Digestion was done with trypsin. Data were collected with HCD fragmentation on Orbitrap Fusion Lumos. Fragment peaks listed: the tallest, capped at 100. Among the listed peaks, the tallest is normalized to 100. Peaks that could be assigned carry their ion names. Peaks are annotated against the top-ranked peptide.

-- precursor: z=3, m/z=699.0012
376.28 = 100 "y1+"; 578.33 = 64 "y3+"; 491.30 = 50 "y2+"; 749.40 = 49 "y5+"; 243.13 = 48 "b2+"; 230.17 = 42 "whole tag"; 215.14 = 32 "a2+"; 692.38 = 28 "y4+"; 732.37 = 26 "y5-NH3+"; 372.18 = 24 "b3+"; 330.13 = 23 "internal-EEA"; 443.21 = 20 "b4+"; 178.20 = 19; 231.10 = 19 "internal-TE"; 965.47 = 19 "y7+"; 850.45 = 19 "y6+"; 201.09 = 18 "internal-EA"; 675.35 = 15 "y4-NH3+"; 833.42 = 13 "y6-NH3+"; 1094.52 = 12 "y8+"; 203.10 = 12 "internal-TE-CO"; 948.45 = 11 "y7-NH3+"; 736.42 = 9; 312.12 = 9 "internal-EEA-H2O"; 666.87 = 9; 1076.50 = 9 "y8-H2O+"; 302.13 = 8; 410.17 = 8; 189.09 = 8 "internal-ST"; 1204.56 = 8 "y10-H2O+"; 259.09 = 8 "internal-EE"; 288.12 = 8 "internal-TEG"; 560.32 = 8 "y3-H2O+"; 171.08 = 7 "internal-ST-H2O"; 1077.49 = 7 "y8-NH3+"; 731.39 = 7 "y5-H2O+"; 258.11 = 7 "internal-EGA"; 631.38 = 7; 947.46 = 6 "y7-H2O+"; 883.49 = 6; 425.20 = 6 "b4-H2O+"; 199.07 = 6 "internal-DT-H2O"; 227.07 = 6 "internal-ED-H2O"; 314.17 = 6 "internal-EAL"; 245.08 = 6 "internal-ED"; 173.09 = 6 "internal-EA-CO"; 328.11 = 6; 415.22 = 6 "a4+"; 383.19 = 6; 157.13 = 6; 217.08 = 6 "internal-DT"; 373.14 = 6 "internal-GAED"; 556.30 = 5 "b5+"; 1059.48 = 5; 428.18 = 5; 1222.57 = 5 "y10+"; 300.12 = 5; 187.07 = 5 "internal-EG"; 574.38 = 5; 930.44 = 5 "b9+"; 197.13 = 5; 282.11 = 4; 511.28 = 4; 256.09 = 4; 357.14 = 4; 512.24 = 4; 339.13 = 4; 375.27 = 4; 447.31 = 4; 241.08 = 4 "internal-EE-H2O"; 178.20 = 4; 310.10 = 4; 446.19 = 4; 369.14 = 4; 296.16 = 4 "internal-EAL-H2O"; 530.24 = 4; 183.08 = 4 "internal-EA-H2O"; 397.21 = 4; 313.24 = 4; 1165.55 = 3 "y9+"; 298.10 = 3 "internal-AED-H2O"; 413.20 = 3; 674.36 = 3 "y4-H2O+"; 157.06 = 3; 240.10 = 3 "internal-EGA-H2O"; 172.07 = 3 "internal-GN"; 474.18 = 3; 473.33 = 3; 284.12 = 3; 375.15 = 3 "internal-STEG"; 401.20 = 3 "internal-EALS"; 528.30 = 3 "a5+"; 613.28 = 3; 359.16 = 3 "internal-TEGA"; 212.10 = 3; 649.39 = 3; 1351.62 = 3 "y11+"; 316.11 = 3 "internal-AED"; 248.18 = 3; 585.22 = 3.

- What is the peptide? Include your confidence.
  #1 LEEALSTEGAEDTGNSDK[TMT6plex], probability 99%

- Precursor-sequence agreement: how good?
  The calculated m/z comes out at 699.0007, for an error of +0.7 ppm.

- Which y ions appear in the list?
  y1, y2, y3, y4, y5, y6, y7, y8, y9, y10 and y11.

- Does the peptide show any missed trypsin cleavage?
  None present.